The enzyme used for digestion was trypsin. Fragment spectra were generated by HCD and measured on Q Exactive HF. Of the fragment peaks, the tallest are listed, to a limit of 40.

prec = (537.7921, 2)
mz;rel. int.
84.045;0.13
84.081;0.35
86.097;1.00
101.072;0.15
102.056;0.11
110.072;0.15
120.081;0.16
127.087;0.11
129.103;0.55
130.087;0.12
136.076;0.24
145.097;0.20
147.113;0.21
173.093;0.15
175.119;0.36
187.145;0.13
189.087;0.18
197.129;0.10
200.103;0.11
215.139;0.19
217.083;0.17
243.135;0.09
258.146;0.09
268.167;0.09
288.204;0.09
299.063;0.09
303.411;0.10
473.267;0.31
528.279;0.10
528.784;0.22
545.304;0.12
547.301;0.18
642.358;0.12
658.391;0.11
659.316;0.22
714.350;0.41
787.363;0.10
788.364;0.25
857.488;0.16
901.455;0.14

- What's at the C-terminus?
  Arginine, i.e. R.

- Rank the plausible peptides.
  ELREPQFR 95%

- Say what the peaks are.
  {"84.05": "E-18 immonium", "86.10": "L/I immonium", "101.07": "Q immonium", "102.06": "a1", "120.08": "F immonium", "175.12": "y1", "215.14": "a2", "243.14": "b2", "473.27": "y7(2+)", "528.28": "b4", "528.78": "p-18(2+)", "547.30": "y4", "659.32": "y5-17"}

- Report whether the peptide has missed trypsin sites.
  1, C-terminal to R3.

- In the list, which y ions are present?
  y1, y4 and y7.